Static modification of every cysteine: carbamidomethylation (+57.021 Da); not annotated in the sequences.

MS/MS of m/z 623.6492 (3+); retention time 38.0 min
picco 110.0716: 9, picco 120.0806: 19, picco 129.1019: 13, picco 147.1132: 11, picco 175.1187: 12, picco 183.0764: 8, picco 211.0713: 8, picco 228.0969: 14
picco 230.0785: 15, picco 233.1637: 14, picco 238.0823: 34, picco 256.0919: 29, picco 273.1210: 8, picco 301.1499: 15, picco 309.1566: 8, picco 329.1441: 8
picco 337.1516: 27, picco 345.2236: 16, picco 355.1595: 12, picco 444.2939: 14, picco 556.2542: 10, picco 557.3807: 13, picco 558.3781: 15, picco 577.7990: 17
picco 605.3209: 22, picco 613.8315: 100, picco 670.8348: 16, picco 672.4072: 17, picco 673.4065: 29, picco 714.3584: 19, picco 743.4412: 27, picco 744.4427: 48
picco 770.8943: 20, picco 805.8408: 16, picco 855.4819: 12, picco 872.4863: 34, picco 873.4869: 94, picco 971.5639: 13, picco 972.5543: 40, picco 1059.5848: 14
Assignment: GGDVLSWGSNSHGQLGLGK
How sure: probable
Molecular formula: C80H125N25O27 | Share of listed intensity explained: 19% | Cleavages seen: 7 of 18 | Protein match: Putative E3 ubiquitin-protein ligase HERC6 (SMAX5B_013498, A0A2U9B599) | Residues: 152-170 | Species: Scophthalmus maximus | Order taken from the database: G1-D3, G8-H12, G13-G18
Peak annotations: 770.8943 y15²⁺ | 714.3584 y14²⁺ | 672.4072 y7 | 577.7990 y12²⁺ | 670.8348 y13²⁺ | 301.1499 a4 | 230.0785 b3 | 129.1019 y1-H2O | 147.1132 y1 | 110.0716 immonium H | 329.1441 b4

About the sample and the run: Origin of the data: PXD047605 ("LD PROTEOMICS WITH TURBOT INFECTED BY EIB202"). Sample origin: Scophthalmus maximus. Experimental condition: material: liver lipid droplets; time: 48 hours post-injection; treatment: PBS injection (control). Protease used: trypsin. Peptides were fragmented with HCD and the spectra were recorded on Q Exactive HF.